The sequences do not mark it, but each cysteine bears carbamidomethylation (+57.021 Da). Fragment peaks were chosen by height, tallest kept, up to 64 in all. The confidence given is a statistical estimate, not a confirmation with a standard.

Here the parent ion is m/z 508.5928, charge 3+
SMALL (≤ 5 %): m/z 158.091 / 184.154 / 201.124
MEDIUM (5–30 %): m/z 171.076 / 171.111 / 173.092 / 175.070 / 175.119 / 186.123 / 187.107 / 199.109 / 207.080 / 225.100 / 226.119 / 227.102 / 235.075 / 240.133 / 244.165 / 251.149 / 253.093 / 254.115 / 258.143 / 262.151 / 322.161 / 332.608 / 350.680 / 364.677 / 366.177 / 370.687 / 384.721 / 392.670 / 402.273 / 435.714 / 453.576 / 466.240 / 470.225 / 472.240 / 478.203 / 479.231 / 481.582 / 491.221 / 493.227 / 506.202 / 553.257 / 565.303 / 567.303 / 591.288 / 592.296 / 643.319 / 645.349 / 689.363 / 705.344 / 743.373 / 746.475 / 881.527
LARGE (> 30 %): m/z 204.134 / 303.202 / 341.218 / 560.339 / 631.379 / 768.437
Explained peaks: {"y2 +GK": 204.134, "y3 +V": 303.202, "y4 +V": 402.273, "y6 +GT": 560.339, "y7 +A": 631.379, "y8 +H": 768.437, "y8^2": 384.721, "y9 +I": 881.527, "y11^2 +DH": 567.303, "y13^2 +GV": 645.349, "b2 +M[Oxidation]S": 235.075, "y2-H2O": 186.123, "y2-NH3": 187.107, "b2-CH4SO": 171.076, "a2": 207.080, "internal TV": 201.124, "internal DH-CO": 225.100, "internal GTV-H2O": 240.133, "internal HI": 251.149, "internal DH": 253.093, "internal GTV": 258.143, "internal DHI": 366.177}
Candidate: M[Oxidation]SGVDHIHAGTVVGK (prob. 99%)
Formula: C64H106N20O21S; Calculated mass: 1522.7562 Da; Precursor error: +0.2 ppm; Matched intensity: 52%; Backbone bonds with an ion: 9 of 14; Measured neutral mass: 1522.757 Da; Order not shown by the fragments: M1-S2, G3-V4, D5-H6, G10-T11, G14-K15

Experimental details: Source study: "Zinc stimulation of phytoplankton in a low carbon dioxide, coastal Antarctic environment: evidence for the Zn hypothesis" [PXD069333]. Sample details: organism: marine phytoplankton community (marine metagenome); material: seawater particulate biomass on GFF filter; setting: coastal Antarctic surface ocean, shipboard incubation. Protein digestion was performed with trypsin. Source instrument: Orbitrap Fusion.